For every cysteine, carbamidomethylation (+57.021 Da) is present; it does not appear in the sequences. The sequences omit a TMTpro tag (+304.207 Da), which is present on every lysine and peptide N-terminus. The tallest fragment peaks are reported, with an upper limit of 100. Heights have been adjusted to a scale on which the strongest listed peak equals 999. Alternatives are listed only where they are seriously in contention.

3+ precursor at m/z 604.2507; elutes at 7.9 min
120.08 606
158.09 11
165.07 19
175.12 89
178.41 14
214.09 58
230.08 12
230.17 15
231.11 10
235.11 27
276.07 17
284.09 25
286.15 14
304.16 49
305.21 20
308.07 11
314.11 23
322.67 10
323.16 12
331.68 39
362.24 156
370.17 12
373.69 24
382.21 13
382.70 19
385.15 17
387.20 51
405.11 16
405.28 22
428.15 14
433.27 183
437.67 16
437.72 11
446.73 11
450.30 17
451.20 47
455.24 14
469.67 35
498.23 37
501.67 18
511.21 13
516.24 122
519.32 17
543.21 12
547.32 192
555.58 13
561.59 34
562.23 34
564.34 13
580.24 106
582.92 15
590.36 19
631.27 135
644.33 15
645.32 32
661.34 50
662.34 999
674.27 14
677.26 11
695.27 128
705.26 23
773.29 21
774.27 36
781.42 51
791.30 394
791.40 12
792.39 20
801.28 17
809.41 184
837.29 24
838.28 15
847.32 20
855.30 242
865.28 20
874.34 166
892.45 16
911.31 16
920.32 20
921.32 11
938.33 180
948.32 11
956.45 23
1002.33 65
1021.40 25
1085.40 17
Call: GANDFM[Oxidation]CDEM[Oxidation]ER, 99%
Theoretical neutral mass: 1809.7293 Da | Mass error: +0.6 ppm | Cleavages seen: 11 of 11 | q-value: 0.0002 | Measured neutral mass: 1809.730 Da | Stretches of unproven order: none
Fragment ions: imm(F) = 120.08, y1-NH3 = 158.09, y1 = 175.12, internal ND = 230.08, internal CD = 276.07, y2-H2O = 286.15, y2 = 304.16, whole tag = 305.21, internal M[Oxidation]C = 308.07, b1 = 362.24, y3-CH4SO = 387.20, internal CDE = 405.11, a2 = 405.28, y6 2+ = 428.15, b2 = 433.27, y3 = 451.20, y7-CH4SO 2+ = 469.67, y7 2+ = 501.67, y4-CH4SO = 516.24, a3 = 519.32, b3 = 547.32, y4-H2O = 562.23, y4 = 580.24, parent-CH4SO 3+ = 582.92, y5-CH4SO = 631.27, b4-H2O = 644.33, b4-NH3 = 645.32, b4 = 662.34, y5-H2O = 677.26, y5 = 695.27, a5 = 781.42, y6-CH4SO = 791.30, b5-H2O = 791.40, b5-NH3 = 792.39, b5 = 809.41, y6-H2O = 837.29, y6-NH3 = 838.28, y6 = 855.30, b6-CH4SO = 892.45, y7-CH4SO = 938.33, b6 = 956.45, y7 = 1002.33, y8-CH4SO = 1085.40

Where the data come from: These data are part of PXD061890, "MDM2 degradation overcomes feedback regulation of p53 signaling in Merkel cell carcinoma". Sample origin: Homo sapiens. The enzyme used for digestion was trypsin. The measurements used Orbitrap Fusion Lumos as the mass spectrometer and HCD for fragmentation.